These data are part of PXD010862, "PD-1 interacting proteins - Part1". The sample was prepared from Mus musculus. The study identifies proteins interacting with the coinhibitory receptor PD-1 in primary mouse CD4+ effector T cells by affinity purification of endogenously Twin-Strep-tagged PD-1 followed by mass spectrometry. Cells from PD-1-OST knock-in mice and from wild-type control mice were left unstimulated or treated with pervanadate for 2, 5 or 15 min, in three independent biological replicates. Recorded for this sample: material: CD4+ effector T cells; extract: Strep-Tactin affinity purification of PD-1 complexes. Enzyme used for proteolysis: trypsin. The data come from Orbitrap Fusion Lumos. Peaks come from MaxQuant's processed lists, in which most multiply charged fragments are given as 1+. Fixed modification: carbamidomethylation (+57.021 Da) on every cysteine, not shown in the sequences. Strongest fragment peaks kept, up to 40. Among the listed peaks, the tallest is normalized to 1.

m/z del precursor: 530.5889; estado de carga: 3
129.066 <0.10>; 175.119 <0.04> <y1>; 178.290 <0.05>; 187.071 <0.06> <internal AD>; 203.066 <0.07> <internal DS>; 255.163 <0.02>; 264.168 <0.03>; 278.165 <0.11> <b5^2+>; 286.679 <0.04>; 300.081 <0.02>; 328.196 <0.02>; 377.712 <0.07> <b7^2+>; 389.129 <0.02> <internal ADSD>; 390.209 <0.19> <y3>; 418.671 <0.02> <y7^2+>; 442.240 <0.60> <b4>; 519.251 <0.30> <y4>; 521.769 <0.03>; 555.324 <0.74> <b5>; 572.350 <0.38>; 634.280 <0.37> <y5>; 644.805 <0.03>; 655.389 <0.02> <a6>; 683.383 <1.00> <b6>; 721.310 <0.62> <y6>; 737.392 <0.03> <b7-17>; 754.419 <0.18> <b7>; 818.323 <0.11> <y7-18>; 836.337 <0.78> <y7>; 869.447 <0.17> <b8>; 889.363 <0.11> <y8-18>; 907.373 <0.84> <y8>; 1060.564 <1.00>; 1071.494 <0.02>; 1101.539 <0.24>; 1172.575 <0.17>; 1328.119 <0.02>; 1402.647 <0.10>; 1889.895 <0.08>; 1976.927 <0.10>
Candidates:
  RLGDLQADSDESQR, probability 0.99
PTMs: none | Chemical formula: C62H104N22O27 | Calculated mass: 1588.7441 Da | Matched intensity: 72% | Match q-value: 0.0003 | Source protein: Unconventional myosin-XVIIIa (Myo18a, Q9JMH9) | Protein positions: 1406-1419 | Observed mass: 1588.745 Da | Order not fixed by the main ion series: R1-D4, S12-Q13